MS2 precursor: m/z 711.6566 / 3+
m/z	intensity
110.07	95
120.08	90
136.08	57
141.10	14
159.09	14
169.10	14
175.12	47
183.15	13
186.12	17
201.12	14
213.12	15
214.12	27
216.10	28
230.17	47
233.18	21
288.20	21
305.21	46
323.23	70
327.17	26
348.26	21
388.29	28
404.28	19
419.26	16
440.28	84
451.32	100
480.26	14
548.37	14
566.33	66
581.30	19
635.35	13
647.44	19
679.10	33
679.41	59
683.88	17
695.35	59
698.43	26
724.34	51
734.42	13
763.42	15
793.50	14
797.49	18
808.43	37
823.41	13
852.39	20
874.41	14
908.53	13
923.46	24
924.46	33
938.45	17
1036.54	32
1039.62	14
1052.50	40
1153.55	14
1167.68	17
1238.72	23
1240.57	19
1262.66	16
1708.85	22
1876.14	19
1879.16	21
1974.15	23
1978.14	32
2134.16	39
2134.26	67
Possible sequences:
1. SQEQM[Oxidation]DNFTLDINTAYAR | good
Modified residues: oxidation on M5
Organism: Rattus norvegicus
Measured neutral mass: 2131.948 Da
Order taken from the database: S1-Q2, E3-T9, A15-A17
Ion assignments:
mz,ion
120.08,immonium F
136.08,immonium Y
175.12,y1
216.10,b2
480.26,y4
581.30,y5
695.35,y6
808.43,y7
923.46,y8
1036.54,y9

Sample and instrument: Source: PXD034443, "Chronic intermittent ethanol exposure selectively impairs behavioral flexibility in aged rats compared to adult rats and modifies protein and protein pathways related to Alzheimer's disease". The material is from Rattus norvegicus. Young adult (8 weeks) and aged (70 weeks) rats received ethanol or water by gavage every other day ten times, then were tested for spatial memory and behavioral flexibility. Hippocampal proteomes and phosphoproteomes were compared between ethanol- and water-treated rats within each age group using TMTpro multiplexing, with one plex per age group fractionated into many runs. Experimental condition: material: hippocampus; time: young adult (8 weeks old at start); tmt mix: ethanol gavage and water gavage rats; fraction: 6. The protease used was trypsin. The instrument was Q Exactive HF.